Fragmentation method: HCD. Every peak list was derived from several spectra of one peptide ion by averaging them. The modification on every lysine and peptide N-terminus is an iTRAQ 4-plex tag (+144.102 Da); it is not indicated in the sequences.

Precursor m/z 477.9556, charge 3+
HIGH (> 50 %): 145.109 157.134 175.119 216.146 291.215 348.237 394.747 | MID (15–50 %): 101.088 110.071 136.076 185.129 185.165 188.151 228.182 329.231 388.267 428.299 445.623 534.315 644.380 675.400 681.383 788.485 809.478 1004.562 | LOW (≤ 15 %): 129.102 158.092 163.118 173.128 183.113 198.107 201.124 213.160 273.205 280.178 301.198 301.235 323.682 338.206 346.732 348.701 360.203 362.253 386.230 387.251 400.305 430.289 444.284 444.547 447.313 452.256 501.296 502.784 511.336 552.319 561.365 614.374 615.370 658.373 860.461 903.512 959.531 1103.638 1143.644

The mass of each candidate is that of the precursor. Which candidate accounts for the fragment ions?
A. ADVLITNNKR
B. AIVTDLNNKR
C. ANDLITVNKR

Answer B: AIVTDLNNKR. Matching the b and y ions to the spectrum gives 6 for A, 17 for B and 4 for C.

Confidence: very high
Ion assignments: tag ion (145.109), y1-NH3 (158.092), internal VT-CO (173.128), y1 (175.119), internal VT-H2O (183.113), internal IV-CO (185.165), a1 (188.151), internal VT (201.124), internal IV (213.160), b1 (216.146), a2 (301.235), b2 (329.231), y4 2+ (338.206), y5-NH3 2+ (386.230), internal NK (387.251), y5 2+ (394.747), a3 (400.305), b3 (428.299), y2-NH3 (430.289), y2 (447.313), y6 2+ (452.256), internal NNK (501.296), y7 2+ (502.784), b4-H2O (511.336), y8 2+ (552.319), y3 (561.365), internal LNNK (614.374), b5 (644.380), y4-NH3 (658.373), y4 (675.400), y5 (788.485), y6 (903.512), y7 (1004.562), y8 (1103.638)